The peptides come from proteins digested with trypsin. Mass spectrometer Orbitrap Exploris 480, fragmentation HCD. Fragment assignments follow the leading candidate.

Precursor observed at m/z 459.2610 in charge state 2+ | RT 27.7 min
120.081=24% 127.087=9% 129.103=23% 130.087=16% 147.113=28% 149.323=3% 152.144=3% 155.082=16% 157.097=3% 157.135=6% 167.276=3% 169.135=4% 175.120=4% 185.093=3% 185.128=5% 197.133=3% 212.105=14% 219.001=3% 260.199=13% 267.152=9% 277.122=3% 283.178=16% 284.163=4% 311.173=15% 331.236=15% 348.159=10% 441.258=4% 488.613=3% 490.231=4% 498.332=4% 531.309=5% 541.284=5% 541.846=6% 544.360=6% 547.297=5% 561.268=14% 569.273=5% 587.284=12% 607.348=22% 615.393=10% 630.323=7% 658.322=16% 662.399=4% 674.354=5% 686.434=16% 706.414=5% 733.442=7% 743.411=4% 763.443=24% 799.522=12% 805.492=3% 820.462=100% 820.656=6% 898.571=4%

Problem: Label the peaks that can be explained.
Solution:
120.081,imm(F)
127.087,a2
129.103,y1-H2O
130.087,y1-NH3
147.113,y1
155.082,b2
157.097,int(GV)
157.135,int(AL-CO)
185.128,int(AL)
212.105,b3
260.199,y2
277.122,int(FE)
283.178,a4
311.173,b4
331.236,y3
348.159,int(FEA)
569.273,b6-H2O
587.284,b6
607.348,y5
630.323,a7
658.322,b7
706.414,y6
763.443,y7
820.462,y8

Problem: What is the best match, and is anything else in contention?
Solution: PGGVFEALK
Confidence: 99%

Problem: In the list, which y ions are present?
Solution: y1, y2, y3, y5, y6, y7 and y8.

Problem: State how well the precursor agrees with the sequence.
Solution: Theory gives m/z 459.2582; the error is then +6.1 ppm.

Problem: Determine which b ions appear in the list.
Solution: b2, b3, b4, b6 and b7.